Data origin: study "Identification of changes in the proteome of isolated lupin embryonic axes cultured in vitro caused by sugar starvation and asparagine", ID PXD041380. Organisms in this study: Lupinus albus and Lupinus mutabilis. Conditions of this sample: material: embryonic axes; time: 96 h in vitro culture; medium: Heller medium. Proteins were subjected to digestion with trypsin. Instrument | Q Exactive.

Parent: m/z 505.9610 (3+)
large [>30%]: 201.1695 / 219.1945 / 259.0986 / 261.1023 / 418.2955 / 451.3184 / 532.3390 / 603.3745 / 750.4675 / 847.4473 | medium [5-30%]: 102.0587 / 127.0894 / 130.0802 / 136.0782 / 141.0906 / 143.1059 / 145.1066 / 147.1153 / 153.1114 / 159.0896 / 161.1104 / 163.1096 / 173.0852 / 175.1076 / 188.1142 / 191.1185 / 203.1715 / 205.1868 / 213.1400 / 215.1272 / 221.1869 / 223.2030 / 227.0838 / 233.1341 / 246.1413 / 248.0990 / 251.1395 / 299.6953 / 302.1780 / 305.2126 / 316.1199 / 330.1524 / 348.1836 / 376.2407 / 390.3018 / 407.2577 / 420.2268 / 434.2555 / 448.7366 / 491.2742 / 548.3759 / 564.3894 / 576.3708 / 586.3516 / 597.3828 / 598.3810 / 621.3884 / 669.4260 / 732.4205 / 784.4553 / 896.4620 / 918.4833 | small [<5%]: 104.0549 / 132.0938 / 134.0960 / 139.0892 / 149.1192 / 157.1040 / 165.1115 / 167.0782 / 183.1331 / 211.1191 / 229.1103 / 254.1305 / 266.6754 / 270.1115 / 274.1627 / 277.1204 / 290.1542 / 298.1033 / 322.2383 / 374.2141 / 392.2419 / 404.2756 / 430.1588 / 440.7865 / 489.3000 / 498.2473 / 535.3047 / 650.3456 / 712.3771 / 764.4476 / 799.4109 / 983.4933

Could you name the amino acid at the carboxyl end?
It is lysine (K).

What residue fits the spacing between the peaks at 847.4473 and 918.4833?
Gap: 71.0360 | Match: alanine (A) | Residue mass: 71.0371

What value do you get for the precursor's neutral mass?
Take the m/z, subtract 1.00728, multiply what remains by 3, and you get 1514.861 Da.

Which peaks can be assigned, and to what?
{"y(2)++": 299.6953, "tag ion": 305.2126, "a(1)+": 390.3018, "b(1)+": 418.2955, "internal NAED": 430.1588, "y(5)-NH3++": 448.7366, "y(1)+": 451.3184, "b(2)+": 532.3390, "b(3)-NH3+": 586.3516, "y(2)+": 598.3810, "b(3)+": 603.3745, "y(3)+": 669.4260, "b(4)+": 732.4205, "y(4)+": 784.4553, "b(5)+": 847.4473, "y(5)-NH3+": 896.4620, "b(6)+": 918.4833}

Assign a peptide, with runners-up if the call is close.
(itraq8)-INAEDAFK(itraq8)
Confidence: firm, 99%

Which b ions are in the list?
b1, b2, b3, b4, b5 and b6.

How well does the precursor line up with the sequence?
+3.8 ppm, based on a calculated m/z of 505.9591.

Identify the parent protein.
Biotin carboxylase (Lalb_Chr09g0331941, A0A6A4Q1C1, Lupinus albus), residues 421 to 428; number of other genes with the same peptide: 3.

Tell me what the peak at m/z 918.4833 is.
The signal at m/z 918.4833 corresponds to b(6)+, namely the first 6 residues (INAEDA), charge 1+.